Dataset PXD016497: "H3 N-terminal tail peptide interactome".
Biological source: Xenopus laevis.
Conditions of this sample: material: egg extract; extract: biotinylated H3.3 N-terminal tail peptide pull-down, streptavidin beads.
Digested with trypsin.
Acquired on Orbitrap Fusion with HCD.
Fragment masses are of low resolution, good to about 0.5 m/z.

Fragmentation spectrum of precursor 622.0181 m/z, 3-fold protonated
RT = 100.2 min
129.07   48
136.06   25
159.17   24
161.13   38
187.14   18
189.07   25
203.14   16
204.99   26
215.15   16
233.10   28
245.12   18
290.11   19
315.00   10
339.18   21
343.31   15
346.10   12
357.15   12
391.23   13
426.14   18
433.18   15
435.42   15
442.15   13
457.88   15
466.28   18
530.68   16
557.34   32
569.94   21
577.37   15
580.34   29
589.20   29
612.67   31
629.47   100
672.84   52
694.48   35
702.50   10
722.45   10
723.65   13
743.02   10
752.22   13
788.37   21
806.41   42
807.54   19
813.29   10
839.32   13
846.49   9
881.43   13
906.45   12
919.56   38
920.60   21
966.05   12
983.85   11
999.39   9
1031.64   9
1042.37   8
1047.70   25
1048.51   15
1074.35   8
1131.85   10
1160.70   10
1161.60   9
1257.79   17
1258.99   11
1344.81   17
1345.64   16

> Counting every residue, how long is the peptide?
Number of residues: 17.

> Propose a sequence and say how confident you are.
{"GMTMVSPLQLLLFASKK": "very high, 99%"}

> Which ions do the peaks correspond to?
629.47	y11++
672.84	y12++
129.07	y1-H2O
806.41	y7
919.56	y8
161.13	a2
580.34	y5
589.20	b6-H2O
189.07	b2
1047.70	y9
920.60	y8 M+1
807.54	y7 M+1
290.11	b3
1257.79	y11
1344.81	y12
1345.64	y12 M+1
577.37	b11-H2O++
1048.51	y9 M+1
433.18	y4
752.22	b14++
1160.70	y10
743.02	b14-H2O++
722.45	y13++
1161.60	y10 M+1